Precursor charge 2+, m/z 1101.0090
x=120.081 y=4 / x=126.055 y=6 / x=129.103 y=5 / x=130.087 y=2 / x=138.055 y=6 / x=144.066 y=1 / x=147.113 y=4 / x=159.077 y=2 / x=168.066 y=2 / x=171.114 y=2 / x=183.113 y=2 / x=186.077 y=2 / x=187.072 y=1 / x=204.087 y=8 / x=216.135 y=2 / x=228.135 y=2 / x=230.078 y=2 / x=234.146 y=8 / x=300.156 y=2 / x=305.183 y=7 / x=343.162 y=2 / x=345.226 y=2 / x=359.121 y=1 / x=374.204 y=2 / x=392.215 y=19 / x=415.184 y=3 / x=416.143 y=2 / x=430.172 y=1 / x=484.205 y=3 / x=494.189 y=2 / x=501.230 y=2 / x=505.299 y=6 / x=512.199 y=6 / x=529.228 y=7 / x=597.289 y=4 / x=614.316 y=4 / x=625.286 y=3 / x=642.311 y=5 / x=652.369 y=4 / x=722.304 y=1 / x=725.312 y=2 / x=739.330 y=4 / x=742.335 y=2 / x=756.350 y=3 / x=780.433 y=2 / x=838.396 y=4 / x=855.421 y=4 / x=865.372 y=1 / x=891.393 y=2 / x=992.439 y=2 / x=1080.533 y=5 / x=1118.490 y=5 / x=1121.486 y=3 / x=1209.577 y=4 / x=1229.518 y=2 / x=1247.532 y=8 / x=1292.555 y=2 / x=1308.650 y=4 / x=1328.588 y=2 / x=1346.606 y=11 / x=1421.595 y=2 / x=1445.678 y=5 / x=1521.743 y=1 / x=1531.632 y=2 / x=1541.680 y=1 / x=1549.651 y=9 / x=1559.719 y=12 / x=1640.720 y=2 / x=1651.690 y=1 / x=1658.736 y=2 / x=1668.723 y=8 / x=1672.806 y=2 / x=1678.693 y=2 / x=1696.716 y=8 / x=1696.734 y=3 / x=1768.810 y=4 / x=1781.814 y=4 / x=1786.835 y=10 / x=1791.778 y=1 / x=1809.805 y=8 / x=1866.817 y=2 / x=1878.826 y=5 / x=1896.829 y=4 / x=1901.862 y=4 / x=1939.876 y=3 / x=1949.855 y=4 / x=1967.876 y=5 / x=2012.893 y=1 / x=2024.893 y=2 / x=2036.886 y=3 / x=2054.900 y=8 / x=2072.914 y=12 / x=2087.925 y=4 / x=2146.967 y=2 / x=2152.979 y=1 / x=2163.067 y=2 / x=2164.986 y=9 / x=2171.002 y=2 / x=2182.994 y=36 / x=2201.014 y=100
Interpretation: LGEDNINVVEGNEQFISASK with a potassium ion in place of a proton (+37.956 Da); the site is not settled
Posterior probability: 90%
Taxon: Bos taurus
Annotation: 120.081 = Imm-F, 129.103 = y1-H2O, 130.087 = y1-NH3, 147.113 = y1, 159.077 = internal SA, 171.114 = b2, 187.072 = internal GE, 216.135 = y2-H2O, 228.135 = internal NI, 230.078 = internal DN, 234.146 = y2, 300.156 = b3, 305.183 = y3, 343.162 = internal DNI, 359.121 = internal EDN, 374.204 = y4-H2O, 392.215 = y4, 415.184 = b4, 416.143 = internal GEDN, 501.230 = a5, 505.299 = y5, 512.199 = b5-NH3, 529.228 = b5, 614.316 = a6, 625.286 = b6-NH3, 642.311 = b6, 652.369 = y6, 739.330 = b7-NH3, 756.350 = b7, 780.433 = y7, 838.396 = b8-NH3, 855.421 = b8, 1080.533 = y10, 1121.486 = b10, 1229.518 = y11-H2O, 1247.532 = y11, 1292.555 = b12, 1328.588 = y12-H2O, 1346.606 = y12, 1421.595 = b13, 1445.678 = y13, 1531.632 = b14-H2O, 1541.680 = y14-H2O, 1549.651 = b14, 1559.719 = y14, 1668.723 = a15, 1672.806 = y15, 1678.693 = b15-H2O, 1696.716 = b15, 1768.810 = y16-H2O, 1781.814 = a16, 1786.835 = y16, 1791.778 = b16-H2O, 1809.805 = b16, 1878.826 = b17-H2O, 1896.829 = b17, 1901.862 = y17, 1939.876 = a18, 1949.855 = b18-H2O, 1967.876 = b18, 2012.893 = y18-H2O, 2036.886 = b19-H2O, 2054.900 = b19, 2087.925 = y19, 2201.014 = precursor

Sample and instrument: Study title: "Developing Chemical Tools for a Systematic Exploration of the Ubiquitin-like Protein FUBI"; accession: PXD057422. Sampled organism(s): Homo sapiens. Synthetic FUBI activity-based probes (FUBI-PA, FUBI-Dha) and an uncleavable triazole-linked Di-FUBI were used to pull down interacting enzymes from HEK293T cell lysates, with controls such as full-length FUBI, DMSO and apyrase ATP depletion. Recorded for this sample: strain: HEK293T; material: cell lysate pulldown; extract: neutravidin affinity pulldown. Enzymatic digestion was performed using trypsin. Acquisition instrument: Orbitrap Exploris 480. Where isotope peaks gave a fragment's charge, it was converted to its singly charged m/z.